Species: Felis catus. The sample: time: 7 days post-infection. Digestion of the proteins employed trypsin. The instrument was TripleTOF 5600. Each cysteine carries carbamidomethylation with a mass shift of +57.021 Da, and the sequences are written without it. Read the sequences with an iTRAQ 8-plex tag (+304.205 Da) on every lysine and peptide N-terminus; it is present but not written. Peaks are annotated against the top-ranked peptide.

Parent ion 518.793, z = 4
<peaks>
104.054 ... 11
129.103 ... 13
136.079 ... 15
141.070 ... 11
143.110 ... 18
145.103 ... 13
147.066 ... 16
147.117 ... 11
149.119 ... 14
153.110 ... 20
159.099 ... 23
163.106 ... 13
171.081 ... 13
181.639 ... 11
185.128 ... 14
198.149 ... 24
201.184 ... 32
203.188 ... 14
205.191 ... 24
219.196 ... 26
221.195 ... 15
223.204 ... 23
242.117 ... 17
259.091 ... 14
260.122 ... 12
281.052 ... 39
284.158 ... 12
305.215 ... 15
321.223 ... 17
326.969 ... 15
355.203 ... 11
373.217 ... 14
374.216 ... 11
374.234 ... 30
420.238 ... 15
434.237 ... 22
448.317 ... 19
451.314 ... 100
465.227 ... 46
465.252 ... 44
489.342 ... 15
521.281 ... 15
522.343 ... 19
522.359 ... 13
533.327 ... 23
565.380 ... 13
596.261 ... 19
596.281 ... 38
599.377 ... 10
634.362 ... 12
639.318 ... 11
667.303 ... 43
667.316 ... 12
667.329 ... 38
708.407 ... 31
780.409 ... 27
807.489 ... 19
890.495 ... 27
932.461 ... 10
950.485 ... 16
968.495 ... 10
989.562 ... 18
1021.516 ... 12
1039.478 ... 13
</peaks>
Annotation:
- y(1) +K, 451.314
- y(2) +A, 522.359
- y(4) +GE, 708.407
- y(5) +V, 807.489
- b(1) +C, 465.252
- b(2) +M, 596.281
- b(3) +A, 667.316
- b(4) +L, 780.409
- b(6) +ST, 968.495
- y(3)-NH3, 634.362
- b(6)-H2O, 950.485
- b(7)-H2O, 1021.516
- a(3), 639.318
- imm(M), 104.054
- intact tag, 305.215
Sequence: CMALSTAILVGEAK (99%)
Mods: only the fixed ones; Monoisotopic mass: 2071.1631 Da; Bond coverage: 9 of 13; Protein's organism: Felis catus; Neutral mass: 2071.143 Da; Residues whose order the peaks leave open: S5-T6, A7-L9, G11-E12